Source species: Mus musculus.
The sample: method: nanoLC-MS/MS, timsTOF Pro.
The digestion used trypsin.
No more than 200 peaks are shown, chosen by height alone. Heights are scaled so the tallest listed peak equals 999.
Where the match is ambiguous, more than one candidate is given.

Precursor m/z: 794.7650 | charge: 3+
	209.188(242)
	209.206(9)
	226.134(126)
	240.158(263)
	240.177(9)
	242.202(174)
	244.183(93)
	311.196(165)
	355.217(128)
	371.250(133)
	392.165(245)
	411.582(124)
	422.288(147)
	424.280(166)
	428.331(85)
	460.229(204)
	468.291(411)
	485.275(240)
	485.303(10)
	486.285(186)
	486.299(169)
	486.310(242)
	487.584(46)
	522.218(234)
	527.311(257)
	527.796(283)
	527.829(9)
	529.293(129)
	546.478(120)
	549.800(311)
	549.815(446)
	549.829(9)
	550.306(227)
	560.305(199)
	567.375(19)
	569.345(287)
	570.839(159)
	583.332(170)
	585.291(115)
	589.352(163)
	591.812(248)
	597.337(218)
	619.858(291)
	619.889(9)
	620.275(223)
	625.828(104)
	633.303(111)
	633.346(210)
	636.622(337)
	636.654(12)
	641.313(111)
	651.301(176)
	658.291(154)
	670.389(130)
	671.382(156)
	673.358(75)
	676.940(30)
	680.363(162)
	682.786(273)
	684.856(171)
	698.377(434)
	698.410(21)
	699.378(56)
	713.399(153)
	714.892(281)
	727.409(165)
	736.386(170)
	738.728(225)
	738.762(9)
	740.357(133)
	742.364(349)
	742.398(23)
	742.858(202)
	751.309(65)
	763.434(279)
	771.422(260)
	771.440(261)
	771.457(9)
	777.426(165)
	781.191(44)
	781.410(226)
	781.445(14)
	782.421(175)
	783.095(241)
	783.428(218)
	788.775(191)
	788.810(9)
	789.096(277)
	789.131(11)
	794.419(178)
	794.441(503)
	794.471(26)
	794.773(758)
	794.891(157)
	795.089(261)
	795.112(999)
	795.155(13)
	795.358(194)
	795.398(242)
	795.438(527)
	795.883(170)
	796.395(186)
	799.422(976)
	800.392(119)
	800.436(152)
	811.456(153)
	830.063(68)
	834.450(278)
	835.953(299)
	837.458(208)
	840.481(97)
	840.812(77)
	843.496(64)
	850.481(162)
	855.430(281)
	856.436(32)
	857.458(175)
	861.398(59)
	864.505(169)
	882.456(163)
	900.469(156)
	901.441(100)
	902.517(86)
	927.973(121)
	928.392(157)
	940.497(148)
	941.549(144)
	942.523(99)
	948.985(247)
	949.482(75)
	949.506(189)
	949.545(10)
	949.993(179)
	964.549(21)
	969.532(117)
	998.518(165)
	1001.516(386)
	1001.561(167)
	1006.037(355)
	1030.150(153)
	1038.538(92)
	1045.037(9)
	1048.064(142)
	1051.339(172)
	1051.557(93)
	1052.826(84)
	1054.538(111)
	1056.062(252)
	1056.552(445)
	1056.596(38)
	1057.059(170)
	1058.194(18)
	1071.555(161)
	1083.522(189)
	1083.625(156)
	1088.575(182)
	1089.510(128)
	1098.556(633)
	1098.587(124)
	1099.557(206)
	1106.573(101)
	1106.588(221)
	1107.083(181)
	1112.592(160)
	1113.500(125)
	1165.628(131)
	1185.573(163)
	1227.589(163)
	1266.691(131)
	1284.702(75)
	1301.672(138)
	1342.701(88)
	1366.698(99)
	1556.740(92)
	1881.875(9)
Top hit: [Carbamidomethyl]-LTTLPEKEITTPTETPNSKPK 0.70
Neutral mass: 2381.273 Da
Marked peaks:
b8^2	485.275
b4	486.285
y10^2	549.800
y10^2+i	550.306
b10-H2O^2	583.332
y11-NH3^2	591.812
y6	670.389
y13-H2O^2	698.377
y7	771.440
precursor-H2O^3	788.775
precursor-NH3^3	789.096
y15^2	835.953
b7	840.481
y8-H2O	882.456
y8	900.469
y17-NH3^2	940.497
y17^2	948.985
y17^2+i	949.482
b8	969.532
y9	1001.516
y19^2	1056.062
y10	1098.587
y20^2	1106.588
y20^2+i	1107.083
b10-H2O	1165.628
b11-H2O	1266.691
b11	1284.702